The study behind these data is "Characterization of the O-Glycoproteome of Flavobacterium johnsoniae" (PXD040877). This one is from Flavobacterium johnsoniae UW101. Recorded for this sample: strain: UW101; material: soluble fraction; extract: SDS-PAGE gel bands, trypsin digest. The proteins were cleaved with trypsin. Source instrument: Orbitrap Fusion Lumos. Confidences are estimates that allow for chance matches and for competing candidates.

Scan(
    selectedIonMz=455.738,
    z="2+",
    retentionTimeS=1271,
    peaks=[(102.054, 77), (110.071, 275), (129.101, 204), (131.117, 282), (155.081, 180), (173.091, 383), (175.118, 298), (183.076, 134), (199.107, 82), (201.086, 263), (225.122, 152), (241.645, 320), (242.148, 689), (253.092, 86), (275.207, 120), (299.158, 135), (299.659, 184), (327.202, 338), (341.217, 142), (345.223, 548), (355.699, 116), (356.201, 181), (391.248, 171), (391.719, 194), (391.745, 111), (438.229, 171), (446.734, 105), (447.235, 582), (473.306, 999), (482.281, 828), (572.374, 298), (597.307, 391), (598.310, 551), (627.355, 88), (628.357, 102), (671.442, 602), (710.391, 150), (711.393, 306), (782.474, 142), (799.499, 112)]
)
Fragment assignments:
175.118 y1
345.223 y3
482.281 y4
241.645 y4 2+
597.307 y5
299.158 y5 2+
710.391 y6
355.699 y6 2+
201.086 b2
183.076 b2-H2O
102.054 a1
173.091 a2
446.734 p-H2O 2+
253.092 int DH
110.071 imm. H
Best candidate: EALDHGLR (very strong)
Modifications: none | Formula: C38H63N13O13 | Calculated monoisotopic mass: 909.4668 Da | Bonds covered: 5 of 7 | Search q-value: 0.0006 | From protein: Uroporphyrinogen-III synthase (Fjoh_0556, A5FMI7) | Taxon: Flavobacterium johnsoniae | Residues the ladder does not order: E1-A2, G6-L7